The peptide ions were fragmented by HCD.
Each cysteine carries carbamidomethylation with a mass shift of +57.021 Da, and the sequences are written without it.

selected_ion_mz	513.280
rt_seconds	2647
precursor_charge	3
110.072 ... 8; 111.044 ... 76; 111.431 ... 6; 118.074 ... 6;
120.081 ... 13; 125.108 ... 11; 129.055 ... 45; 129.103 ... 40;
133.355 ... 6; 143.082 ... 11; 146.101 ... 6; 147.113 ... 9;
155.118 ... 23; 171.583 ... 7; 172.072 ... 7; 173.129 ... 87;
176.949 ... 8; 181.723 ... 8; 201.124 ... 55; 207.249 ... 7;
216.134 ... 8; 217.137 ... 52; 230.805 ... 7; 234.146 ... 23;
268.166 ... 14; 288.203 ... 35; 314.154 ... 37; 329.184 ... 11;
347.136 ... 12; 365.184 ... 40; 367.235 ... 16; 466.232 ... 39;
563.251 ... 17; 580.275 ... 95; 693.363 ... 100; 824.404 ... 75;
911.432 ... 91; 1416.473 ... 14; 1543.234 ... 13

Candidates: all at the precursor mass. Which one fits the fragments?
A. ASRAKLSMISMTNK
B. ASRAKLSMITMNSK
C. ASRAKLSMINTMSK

C, which is ASRAKLSMINTMSK.

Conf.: 0.99
Identified fragments: y1 (147.113); y2 (234.146); y3 (365.184); y4 (466.232); y5 (580.275); y6 (693.363); y7 (824.404); y8 (911.432); y1-H2O (129.103); y2-H2O (216.134); y5-NH3 (563.251); LS-CO internal (173.129); LS internal (201.124); INT internal (329.184); NTM internal (347.136)